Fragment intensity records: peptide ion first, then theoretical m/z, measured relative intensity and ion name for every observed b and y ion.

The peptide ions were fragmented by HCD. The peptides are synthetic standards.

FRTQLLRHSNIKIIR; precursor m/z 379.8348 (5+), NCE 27
152.59 4 b2++
175.12 39 y1+
201.15 6 y3++
265.19 5 y4++
267.15 4 b4++
288.20 70 y2+
304.18 22 b2+
321.74 4 y5++
323.69 1 b5++
351.54 2 b8+++
378.76 4 y6++
380.23 56 b6++
380.55 7 b9+++
401.29 100 y3+
405.22 16 b3+
417.27 76 y10+++
418.57 9 b10+++
454.96 77 y11+++
458.28 10 b7++
490.80 7 y8++
497.65 4 y12+++
526.81 6 b8++
529.38 31 y4+
531.33 8 y13+++
533.28 21 b4+
568.85 2 y9++
570.33 2 b9++
583.36 11 y14+++
625.40 4 y10++
627.35 19 b10++
642.47 5 y5+
646.37 10 b5+
681.94 2 y11++
683.89 3 b11++

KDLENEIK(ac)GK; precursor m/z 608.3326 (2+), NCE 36
147.11 19 y1+
204.13 57 y2+
244.13 24 b2+
357.21 10 b3+
374.24 100 y3+
487.32 29 y4+
600.30 6 b5+
616.37 14 y5+
729.34 15 b6+
730.41 27 y6+
842.43 17 b7+
859.45 36 y7+
972.54 21 y8+
1012.53 4 b8+
1069.55 4 b9+
1087.56 30 y9+

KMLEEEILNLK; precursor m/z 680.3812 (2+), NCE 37
147.11 90 y1+
260.14 30 b2+
260.20 63 y2+
373.23 23 b3+
374.24 100 y3+
487.32 83 y4+
502.27 17 b4+
600.41 40 y5+
631.31 17 b5+
729.45 27 y6+
760.35 47 b6+
858.49 43 y7+
873.44 87 b7+
986.52 37 b8+
987.54 57 y8+
1100.62 97 y9+
1231.66 50 y10+

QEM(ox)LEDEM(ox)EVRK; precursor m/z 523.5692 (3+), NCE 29
147.11 5 y1+
258.11 6 b2+
303.21 8 y2+
339.68 17 y5++
402.28 13 y3+
404.21 28 y6++
405.14 3 b3+
461.72 51 y7++
518.23 49 b4+
526.24 95 y8++
531.32 20 y4+
582.78 100 y9++
656.30 41 y10++
678.36 13 y5+
711.80 10 b11++
720.82 9 y11++
807.40 4 y6+
922.43 11 y7+
1051.47 4 y8+

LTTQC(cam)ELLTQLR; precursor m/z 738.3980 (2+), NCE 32
175.12 19 y1+
215.14 29 b2+
288.20 16 y2+
316.19 1 b3+
416.26 25 y3+
444.25 4 b4+
516.78 5 y8++
517.31 74 y4+
580.81 5 y9++
604.28 4 b5+
630.39 60 y5+
681.86 1 y11++
733.32 3 b6+
743.48 48 y6+
846.40 3 b7+
872.52 51 y7+
1032.55 100 y8+
1160.61 22 y9+
1261.66 25 y10+
1362.70 4 y11+

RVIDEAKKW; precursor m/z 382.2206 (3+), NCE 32
205.10 5 y1+
231.15 1 y3++
256.18 48 b2+
266.67 17 y4++
331.19 2 y5++
333.19 26 y2+
369.26 29 b3+
461.29 13 y3+
470.78 12 b8++
484.29 100 b4+
532.32 11 y4+
613.33 32 b5+
661.37 3 y5+
684.37 12 b6+
776.39 3 y6+
812.46 12 b7+

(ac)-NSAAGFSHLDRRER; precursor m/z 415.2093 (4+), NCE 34
175.12 100 y1+
206.13 31 y4+++
230.63 7 y3++
244.09 9 b2+
304.16 7 y2+
308.69 56 y4++
327.85 18 y7+++
356.86 14 y8+++
405.88 19 y9+++
422.74 12 y6++
424.89 54 y10+++
448.57 94 y11+++
460.26 10 y3+
472.25 18 y12+++
491.27 23 y7++
534.79 30 y8++
608.32 13 y9++
616.36 8 y4+
636.83 30 y10++
672.35 29 y11++

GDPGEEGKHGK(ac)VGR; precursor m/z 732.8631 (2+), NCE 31
232.14 2 y2+
331.21 1 y3+
505.28 2 y9++
558.34 6 y5+
585.22 2 b6+
646.84 100 y12++
695.39 11 y6+
823.49 2 y7+
880.51 5 y8+
1009.55 3 y9+
1195.62 1 y11+

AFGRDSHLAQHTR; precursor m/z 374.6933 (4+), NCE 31
175.12 23 y1+
207.12 15 y3++
219.11 4 b2+
271.15 3 y4++
276.17 43 y2+
288.16 10 y7+++
306.66 18 y5++
317.17 15 y8+++
363.21 24 y6++
386.18 13 b7++
413.23 57 y3+
426.55 43 y11+++
431.74 7 y7++
432.24 6 b4+
442.72 17 b8++
475.58 43 y12+++
478.24 5 b9++
532.77 3 y9++
541.28 53 y4+
547.26 24 b5+
612.32 100 y5+
634.29 4 b6+
639.33 3 y11++
725.41 24 y6+
771.35 6 b7+
884.44 2 b8+